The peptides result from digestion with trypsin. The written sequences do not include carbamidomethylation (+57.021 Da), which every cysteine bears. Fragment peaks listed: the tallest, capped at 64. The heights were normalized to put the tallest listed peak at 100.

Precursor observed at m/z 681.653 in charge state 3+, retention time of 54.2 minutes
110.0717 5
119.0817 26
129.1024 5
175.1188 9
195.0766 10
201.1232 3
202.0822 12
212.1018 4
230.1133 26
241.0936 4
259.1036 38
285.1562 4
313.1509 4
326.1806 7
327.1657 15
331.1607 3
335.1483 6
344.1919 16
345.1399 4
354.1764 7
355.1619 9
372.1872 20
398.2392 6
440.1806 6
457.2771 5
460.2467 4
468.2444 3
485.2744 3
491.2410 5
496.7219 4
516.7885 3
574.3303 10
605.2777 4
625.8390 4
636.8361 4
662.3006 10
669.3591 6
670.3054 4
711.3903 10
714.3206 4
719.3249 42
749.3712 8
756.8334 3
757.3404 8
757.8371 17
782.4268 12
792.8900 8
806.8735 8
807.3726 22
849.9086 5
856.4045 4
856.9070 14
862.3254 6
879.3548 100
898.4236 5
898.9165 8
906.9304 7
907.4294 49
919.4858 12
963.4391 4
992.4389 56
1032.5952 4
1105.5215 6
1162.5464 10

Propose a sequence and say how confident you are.
TQDNSCSFALHAHGAAVTR 0.99

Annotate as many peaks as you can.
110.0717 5 imm. H
119.0817 26 ?
129.1024 5 ?
175.1188 9 y1
195.0766 10 ?
201.1232 3 ?
202.0822 12 ?
212.1018 4 b2-H2O
230.1133 26 b2
241.0936 4 ?
259.1036 38 ?
285.1562 4 ?
313.1509 4 ?
326.1806 7 ?
327.1657 15 ?
331.1607 3 ?
335.1483 6 ?
344.1919 16 ?
345.1399 4 b3
354.1764 7 ?
355.1619 9 ?
372.1872 20 ?
398.2392 6 ?
440.1806 6 ?
457.2771 5 ?
460.2467 4 y9++
468.2444 3 ?
485.2744 3 ?
491.2410 5 ?
496.7219 4 ?
516.7885 3 y10++
574.3303 10 y6
605.2777 4 ?
625.8390 4 y12++
636.8361 4 ?
662.3006 10 ?
669.3591 6 y13++
670.3054 4 ?
711.3903 10 y7
714.3206 4 ?
719.3249 42 ?
749.3712 8 y14++
756.8334 3 ?
757.3404 8 ?
757.8371 17 ?
782.4268 12 y8
792.8900 8 y15++
806.8735 8 ?
807.3726 22 ?
849.9086 5 y16++
856.4045 4 ?
856.9070 14 ?
862.3254 6 ?
879.3548 100 ?
898.4236 5 y17-H2O++
898.9165 8 y17-NH3++
906.9304 7 ?
907.4294 49 y17++
919.4858 12 y9
963.4391 4 ?
992.4389 56 ?
1032.5952 4 ?
1105.5215 6 ?
1162.5464 10 ?
Probable second peptide in the scan: SNGLICGGNGVCR/2 at m/z 682.31, with 202.0822 [b2]; 259.1036 [b3]; 335.1483 [y2]; 372.1872 [b4]; 485.2744 [b5]; 491.2410 [y4]; 662.3006 [y6]; 719.3249 [y7]; 879.3548 [y8]; 992.4389 [y9]; 1105.5215 [y10]; 1162.5464 [y11]